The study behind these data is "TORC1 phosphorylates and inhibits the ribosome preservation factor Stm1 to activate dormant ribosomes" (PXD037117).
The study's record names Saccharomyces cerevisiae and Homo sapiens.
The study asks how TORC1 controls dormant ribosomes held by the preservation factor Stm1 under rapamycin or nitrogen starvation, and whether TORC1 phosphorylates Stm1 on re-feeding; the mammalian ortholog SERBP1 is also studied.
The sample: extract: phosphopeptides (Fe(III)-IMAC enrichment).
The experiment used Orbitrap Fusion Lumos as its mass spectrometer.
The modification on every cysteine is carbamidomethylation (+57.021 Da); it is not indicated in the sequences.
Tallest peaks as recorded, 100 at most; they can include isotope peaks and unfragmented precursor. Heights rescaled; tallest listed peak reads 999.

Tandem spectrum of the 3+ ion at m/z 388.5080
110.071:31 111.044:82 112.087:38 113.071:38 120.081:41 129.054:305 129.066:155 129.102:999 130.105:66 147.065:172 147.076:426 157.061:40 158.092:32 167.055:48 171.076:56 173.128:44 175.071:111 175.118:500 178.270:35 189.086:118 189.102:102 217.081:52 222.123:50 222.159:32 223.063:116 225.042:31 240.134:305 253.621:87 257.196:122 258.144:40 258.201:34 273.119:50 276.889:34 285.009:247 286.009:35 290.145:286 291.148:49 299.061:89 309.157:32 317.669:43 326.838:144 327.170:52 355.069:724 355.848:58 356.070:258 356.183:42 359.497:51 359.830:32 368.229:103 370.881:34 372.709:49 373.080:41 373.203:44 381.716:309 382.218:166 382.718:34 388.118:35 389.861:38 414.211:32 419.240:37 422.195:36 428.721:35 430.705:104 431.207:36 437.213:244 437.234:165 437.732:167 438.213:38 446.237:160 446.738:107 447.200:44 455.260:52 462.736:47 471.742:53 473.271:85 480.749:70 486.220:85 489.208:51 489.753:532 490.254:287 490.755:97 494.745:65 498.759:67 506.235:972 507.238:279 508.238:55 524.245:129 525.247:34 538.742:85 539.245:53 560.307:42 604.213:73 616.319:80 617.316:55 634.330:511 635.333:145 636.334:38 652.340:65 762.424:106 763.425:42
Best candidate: SSEKKS(+79.97)FDR (very strong)
Modified residues: phosphorylation on S6 | Molecular formula: C45H75N14O20P | Error: +0.2 ppm | Explained intensity: 57% | Backbone bonds with an ion: 7 of 8 | Measured neutral mass: 1162.502 Da | Stretches of unproven order: none
Peak assignments:
| m/z | ion |
|---|---|
| 112.087 | Imm-R-NH3 |
| 120.081 | Imm-F |
| 147.076 | a2 |
| 157.061 | b2-H2O |
| 158.092 | y1-NH3 |
| 175.071 | b2 |
| 175.118 | y1 |
| 189.086 | int SE-CO |
| 217.081 | int SE |
| 240.134 | int EK-H2O |
| 253.621 | y4-H3PO4++ |
| 257.196 | int KK |
| 258.144 | int EK |
| 258.201 | int KK iso1 |
| 273.119 | y2-NH3 |
| 290.145 | y2 |
| 291.148 | y2 iso1 |
| 317.669 | y5-H3PO4++ |
| 355.848 | prec-H3PO4+++ |
| 356.183 | prec-H3PO4+++ iso1 |
| 359.497 | y8+++ |
| 359.830 | y8+++ iso1 |
| 381.716 | y6-H3PO4++ |
| 382.218 | y6-H3PO4++ iso1 |
| 382.718 | y6-H3PO4++ iso2 |
| 422.195 | y6-NH3++ |
| 430.705 | y6++ |
| 431.207 | y6++ iso1 |
| 437.213 | y3 |
| 438.213 | y3 iso1 |
| 446.237 | y7-H3PO4++ |
| 446.738 | y7-H3PO4++ iso1 |
| 473.271 | int SEKK |
| 486.220 | y7-H2O++ |
| 489.753 | y8-H3PO4++ |
| 490.254 | y8-H3PO4++ iso1 |
| 490.755 | y8-H3PO4++ iso2 |
| 506.235 | y4-H3PO4 |
| 507.238 | y4-H3PO4 iso1 |
| 508.238 | y4-H3PO4 iso2 |
| 538.742 | y8++ |
| 539.245 | y8++ iso1 |
| 560.307 | b5 |
| 604.213 | y4 |
| 634.330 | y5-H3PO4 |
| 635.333 | y5-H3PO4 iso1 |
| 636.334 | y5-H3PO4 iso2 |
| 762.424 | y6-H3PO4 |
| 763.425 | y6-H3PO4 iso1 |